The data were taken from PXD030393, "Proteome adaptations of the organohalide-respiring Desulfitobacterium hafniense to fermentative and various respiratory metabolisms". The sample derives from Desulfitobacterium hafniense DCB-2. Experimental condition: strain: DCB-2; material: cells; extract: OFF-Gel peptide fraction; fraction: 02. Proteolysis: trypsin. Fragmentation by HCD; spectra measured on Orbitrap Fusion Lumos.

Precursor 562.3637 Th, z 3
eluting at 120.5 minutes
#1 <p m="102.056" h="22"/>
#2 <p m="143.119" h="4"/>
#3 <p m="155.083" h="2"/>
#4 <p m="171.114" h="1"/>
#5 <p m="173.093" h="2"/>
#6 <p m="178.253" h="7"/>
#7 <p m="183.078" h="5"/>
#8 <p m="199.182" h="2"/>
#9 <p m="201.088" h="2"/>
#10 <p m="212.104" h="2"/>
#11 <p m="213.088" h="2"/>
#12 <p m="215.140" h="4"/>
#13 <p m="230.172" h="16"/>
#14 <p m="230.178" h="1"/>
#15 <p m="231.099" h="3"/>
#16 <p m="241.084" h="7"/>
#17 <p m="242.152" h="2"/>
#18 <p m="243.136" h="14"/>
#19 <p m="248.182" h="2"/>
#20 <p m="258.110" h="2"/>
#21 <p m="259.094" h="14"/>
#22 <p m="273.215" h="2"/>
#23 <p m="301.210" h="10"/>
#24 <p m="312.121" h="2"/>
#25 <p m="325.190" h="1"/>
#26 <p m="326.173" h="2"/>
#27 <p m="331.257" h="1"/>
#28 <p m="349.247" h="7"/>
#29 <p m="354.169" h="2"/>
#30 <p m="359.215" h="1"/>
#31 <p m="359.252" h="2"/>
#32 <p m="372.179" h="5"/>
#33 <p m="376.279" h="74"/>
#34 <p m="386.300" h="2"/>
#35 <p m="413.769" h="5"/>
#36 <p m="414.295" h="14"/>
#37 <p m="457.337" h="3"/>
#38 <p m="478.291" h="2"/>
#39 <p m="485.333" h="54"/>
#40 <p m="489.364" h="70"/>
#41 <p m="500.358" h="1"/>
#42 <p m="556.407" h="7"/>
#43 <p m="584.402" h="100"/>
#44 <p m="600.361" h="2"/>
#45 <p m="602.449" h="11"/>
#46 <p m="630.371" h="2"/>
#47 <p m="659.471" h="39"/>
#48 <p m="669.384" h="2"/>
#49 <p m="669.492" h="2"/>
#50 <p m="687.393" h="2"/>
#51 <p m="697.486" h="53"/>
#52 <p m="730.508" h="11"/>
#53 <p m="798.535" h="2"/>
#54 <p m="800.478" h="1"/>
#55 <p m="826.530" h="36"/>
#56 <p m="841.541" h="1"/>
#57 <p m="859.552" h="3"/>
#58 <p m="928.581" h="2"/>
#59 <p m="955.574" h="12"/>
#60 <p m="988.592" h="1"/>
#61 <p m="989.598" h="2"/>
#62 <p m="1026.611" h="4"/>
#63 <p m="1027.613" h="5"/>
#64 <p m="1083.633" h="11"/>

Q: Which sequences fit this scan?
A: (+229.16)-ALAVLEQ(+0.98)AGLIK(+229.16), probability 0.99

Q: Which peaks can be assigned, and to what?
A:
- immonium E, 102.06
- int(AV-CO), 143.12
- int(AV), 171.11
- int(Q(+0.98)A-CO), 173.09
- int(Q(+0.98)A), 201.09
- int(LE-CO), 215.14
- intact tag, 230.17
- int(EQ(+0.98)-CO), 231.10
- int(EQ(+0.98)-H2O), 241.08
- int(AGL), 242.15
- int(LE), 243.14
- int(Q(+0.98)AG), 258.11
- int(EQ(+0.98)), 259.09
- a1, 273.22
- b1, 301.21
- int(LEQ(+0.98)-H2O), 354.17
- y1-NH3, 359.25
- int(LEQ(+0.98)), 372.18
- y1, 376.28
- a2, 386.30
- b2, 414.30
- a3, 457.34
- b3, 485.33
- y2, 489.36
- a4, 556.41
- b4, 584.40
- y3, 602.45
- y4, 659.47
- a5, 669.49
- b5, 697.49
- y5, 730.51
- a6, 798.54
- b6, 826.53
- y6, 859.55
- b7, 955.57
- y7, 988.59
- b8, 1026.61
- b8 isotope, 1027.61
- b9, 1083.63

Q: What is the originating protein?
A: Lipoprotein (Dhaf_1485, B8FP12), residues 155 to 166.